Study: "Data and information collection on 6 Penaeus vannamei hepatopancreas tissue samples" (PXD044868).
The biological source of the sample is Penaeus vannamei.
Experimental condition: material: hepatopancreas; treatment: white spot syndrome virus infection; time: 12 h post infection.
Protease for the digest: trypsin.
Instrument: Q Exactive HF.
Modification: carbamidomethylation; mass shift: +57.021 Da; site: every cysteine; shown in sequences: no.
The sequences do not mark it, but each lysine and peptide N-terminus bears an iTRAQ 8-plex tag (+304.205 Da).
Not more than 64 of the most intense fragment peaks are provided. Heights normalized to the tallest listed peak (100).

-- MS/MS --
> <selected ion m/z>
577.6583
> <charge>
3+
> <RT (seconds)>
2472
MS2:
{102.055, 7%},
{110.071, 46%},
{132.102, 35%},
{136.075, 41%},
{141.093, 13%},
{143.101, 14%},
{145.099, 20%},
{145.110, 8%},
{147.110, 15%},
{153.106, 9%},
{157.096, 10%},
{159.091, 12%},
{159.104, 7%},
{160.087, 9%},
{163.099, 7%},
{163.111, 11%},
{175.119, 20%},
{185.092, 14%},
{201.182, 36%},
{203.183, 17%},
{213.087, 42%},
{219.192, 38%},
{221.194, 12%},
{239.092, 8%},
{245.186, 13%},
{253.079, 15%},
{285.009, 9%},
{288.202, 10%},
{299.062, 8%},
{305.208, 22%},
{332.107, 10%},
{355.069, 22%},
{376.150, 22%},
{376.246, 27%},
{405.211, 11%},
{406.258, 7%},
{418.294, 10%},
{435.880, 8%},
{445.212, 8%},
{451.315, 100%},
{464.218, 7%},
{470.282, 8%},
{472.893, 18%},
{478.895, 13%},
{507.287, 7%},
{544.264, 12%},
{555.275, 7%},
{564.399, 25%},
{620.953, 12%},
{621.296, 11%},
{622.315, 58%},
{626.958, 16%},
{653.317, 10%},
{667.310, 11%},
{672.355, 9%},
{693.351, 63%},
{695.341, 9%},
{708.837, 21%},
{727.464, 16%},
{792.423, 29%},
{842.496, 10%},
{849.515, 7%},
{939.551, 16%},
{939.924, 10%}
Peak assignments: 136.075 = imm(Y); 376.150 = internal PDY; 376.246 = b1; 451.315 = y1; 470.282 = y5^2; 507.287 = b2; 564.399 = y2; 622.315 = b3; 693.351 = b4; 727.464 = y3; 792.423 = b5; 842.496 = y4; 939.551 = y5
Call: AMDAVPDYIK, 99%
Error: -0.2 ppm
Explained intensity: 36%
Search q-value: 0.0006
From protein: ATP-dependent RNA helicase (C7M84_003181, A0A423TNR9)
Position in protein: 537-546
Order not fixed by the main ion series: none